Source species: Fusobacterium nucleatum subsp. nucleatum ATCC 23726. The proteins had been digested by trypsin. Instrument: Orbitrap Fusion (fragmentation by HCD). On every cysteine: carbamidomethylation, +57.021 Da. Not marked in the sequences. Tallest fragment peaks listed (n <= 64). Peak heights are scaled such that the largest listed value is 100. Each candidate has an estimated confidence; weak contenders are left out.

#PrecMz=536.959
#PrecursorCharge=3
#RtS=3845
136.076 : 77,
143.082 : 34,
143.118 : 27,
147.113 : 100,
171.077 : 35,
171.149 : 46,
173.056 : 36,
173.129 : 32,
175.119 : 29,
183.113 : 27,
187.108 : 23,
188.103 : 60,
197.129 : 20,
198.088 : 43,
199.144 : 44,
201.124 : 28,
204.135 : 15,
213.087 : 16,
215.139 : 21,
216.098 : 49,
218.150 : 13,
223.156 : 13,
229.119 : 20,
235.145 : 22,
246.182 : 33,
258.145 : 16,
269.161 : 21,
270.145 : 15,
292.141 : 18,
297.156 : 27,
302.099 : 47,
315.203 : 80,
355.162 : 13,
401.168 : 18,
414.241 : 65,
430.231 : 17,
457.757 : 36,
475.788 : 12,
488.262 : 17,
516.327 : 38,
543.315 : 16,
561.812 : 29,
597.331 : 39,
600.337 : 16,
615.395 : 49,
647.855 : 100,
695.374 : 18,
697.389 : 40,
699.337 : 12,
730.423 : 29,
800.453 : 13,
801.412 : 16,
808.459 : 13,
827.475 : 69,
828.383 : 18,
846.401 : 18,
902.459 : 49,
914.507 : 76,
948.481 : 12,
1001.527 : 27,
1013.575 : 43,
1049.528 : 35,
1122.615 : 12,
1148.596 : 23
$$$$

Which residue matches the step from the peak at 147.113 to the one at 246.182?
Taking the difference yields 99.069, in agreement with valine (V), residue mass 99.068.

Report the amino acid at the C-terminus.
Lysine, written K.

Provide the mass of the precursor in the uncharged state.
Neutral mass: 1607.855 Da; formula: (m/z − 1.00728) × 3.

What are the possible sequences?
- NTVTAGDK[Methyl]ITSNFVK: 90%

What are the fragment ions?
147.11 [y(1)]; 188.10 [a(2)]; 197.13 [y(3)^2]; 198.09 [b(2)-H2O]; 216.10 [b(2)]; 246.18 [y(2)]; 297.16 [b(3)-H2O]; 475.79 [y(8)^2]; 561.81 [y(10)^2]; 597.33 [y(11)^2]; 647.86 [y(12)^2]; 695.37 [y(6)]; 697.39 [y(13)^2]; 801.41 [b(8)]; 808.46 [y(7)]; 1122.62 [y(10)]

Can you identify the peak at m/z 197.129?
m/z 197.129 is labelled y(3)^2, which refers to the last 3 residues (FVK), charge 2+.

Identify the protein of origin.
Outer membrane autotransporter barrel domain protein (HMPREF0397_1639, D5REK4), residues 710 to 724.